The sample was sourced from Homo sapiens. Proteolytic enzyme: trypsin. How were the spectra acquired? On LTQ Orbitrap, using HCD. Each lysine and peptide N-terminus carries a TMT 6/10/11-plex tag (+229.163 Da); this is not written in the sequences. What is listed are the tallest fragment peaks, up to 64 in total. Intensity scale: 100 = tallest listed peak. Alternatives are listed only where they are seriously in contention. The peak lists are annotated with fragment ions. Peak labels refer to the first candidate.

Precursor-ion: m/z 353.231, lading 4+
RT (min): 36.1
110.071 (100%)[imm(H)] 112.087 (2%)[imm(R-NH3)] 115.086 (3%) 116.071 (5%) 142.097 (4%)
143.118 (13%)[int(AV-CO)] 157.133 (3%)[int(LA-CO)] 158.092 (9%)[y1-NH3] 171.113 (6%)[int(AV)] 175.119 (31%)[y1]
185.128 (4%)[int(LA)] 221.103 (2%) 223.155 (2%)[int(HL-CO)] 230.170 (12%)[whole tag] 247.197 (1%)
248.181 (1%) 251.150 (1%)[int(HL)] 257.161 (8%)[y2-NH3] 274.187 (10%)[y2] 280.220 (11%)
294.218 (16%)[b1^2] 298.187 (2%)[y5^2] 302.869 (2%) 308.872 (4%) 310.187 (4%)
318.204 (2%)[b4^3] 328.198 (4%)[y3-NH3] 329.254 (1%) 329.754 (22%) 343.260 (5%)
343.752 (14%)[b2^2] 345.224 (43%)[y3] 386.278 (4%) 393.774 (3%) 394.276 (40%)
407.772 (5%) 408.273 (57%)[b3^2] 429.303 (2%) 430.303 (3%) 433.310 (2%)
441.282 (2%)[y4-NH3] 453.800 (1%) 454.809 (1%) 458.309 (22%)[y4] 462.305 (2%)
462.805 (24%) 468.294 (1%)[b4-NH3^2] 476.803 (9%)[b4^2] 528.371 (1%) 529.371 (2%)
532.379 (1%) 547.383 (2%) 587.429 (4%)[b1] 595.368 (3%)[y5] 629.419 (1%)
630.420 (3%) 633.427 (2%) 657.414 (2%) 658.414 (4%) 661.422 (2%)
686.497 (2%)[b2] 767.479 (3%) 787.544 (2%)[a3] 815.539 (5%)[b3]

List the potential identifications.
KVEHLAVR - confident, 99%